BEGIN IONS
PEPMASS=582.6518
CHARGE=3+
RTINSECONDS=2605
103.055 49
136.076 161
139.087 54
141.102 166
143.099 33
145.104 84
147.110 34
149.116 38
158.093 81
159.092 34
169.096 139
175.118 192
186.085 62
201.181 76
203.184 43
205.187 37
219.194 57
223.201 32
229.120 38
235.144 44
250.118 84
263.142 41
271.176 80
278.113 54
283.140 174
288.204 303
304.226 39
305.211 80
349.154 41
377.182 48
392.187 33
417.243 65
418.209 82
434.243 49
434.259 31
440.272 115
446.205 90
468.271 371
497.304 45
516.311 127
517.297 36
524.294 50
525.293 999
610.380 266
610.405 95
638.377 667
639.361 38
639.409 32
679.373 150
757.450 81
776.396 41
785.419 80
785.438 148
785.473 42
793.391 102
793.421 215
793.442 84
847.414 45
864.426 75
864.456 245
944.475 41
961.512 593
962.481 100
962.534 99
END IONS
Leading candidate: [iTRAQ8plex]-YGLFPANYVELR
Confidence: confident, 99%
Modifications: an iTRAQ 8-plex tag on the N-terminus | Theoretical neutral mass: 1744.9455 Da | Precursor mass error: -6.8 ppm | Backbone bonds with an ion: 11 of 11 | Precursor neutral mass: 1744.934 Da
Marked peaks: 175.12 = y1 | 288.20 = y2 | 417.24 = y3 | 516.31 = y4 | 679.37 = y5 | 793.42 = y6 | 864.46 = y7 | 961.51 = y8 | 468.27 = b1 | 525.29 = b2 | 638.38 = b3 | 785.44 = b4 | 158.09 = y1-NH3 | 271.18 = y2-NH3 | 776.40 = y6-NH3 | 847.41 = y7-NH3 | 944.48 = y8-NH3 | 440.27 = a1 | 497.30 = a2 | 610.38 = a3 | 757.45 = a4 | 141.10 = int PA-CO | 169.10 = int PA | 186.09 = int AN | 250.12 = int NY-CO | 278.11 = int NY | 283.14 = int PAN | 377.18 = int NYV | 136.08 = Imm-Y | 305.21 = whole tag

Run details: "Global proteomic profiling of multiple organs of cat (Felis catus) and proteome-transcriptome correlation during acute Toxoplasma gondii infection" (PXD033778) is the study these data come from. Species: Felis catus. Conditions of this sample: time: 7 days post-infection. Protein digestion was performed with trypsin. MS instrument: TripleTOF 5600.